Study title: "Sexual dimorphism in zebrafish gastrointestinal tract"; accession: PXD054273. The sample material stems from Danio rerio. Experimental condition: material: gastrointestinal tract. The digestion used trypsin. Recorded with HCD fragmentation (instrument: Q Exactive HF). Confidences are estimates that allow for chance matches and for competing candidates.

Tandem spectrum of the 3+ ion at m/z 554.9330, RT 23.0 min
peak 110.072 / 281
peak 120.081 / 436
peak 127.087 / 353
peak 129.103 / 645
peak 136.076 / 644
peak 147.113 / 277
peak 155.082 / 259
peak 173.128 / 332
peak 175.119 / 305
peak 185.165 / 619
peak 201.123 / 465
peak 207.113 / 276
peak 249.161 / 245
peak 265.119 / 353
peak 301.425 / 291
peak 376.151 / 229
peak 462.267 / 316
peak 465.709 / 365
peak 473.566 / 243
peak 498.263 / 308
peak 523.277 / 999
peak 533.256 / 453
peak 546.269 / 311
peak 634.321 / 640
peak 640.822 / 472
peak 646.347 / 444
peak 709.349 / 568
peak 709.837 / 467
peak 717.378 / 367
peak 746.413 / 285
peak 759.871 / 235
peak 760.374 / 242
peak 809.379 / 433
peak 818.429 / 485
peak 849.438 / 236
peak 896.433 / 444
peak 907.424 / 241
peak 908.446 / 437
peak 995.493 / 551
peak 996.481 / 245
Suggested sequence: GSTHDRFEVGDLSSR
Estimated confidence: 0.99
Modifications: none; Explained intensity: 24%; Source protein: Uncharacterized protein cusr (si:dkey-16m19.1, A0A8M1PV78); Residues: 343-357; Taxon: Danio rerio; Neutral mass: 1661.777 Da; Residues the ladder does not order: G1-S2, D5-E8, G10-D11, L12-S14
Annotation:
peak 110.072 / 281 <imm(H)>
peak 120.081 / 436 <imm(F)>
peak 127.087 / 353 <?>
peak 129.103 / 645 <?>
peak 136.076 / 644 <?>
peak 147.113 / 277 <?>
peak 155.082 / 259 <?>
peak 173.128 / 332 <?>
peak 175.119 / 305 <y1>
peak 185.165 / 619 <?>
peak 201.123 / 465 <?>
peak 207.113 / 276 <?>
peak 249.161 / 245 <?>
peak 265.119 / 353 <?>
peak 301.425 / 291 <?>
peak 376.151 / 229 <?>
peak 462.267 / 316 <y4>
peak 465.709 / 365 <b8++>
peak 473.566 / 243 <?>
peak 498.263 / 308 <?>
peak 523.277 / 999 <?>
peak 533.256 / 453 <?>
peak 546.269 / 311 <?>
peak 634.321 / 640 <y6>
peak 640.822 / 472 <y11++>
peak 646.347 / 444 <?>
peak 709.349 / 568 <y12++>
peak 709.837 / 467 <?>
peak 717.378 / 367 <?>
peak 746.413 / 285 <?>
peak 759.871 / 235 <y13++>
peak 760.374 / 242 <y13++ isotope>
peak 809.379 / 433 <?>
peak 818.429 / 485 <?>
peak 849.438 / 236 <?>
peak 896.433 / 444 <?>
peak 907.424 / 241 <?>
peak 908.446 / 437 <?>
peak 995.493 / 551 <?>
peak 996.481 / 245 <?>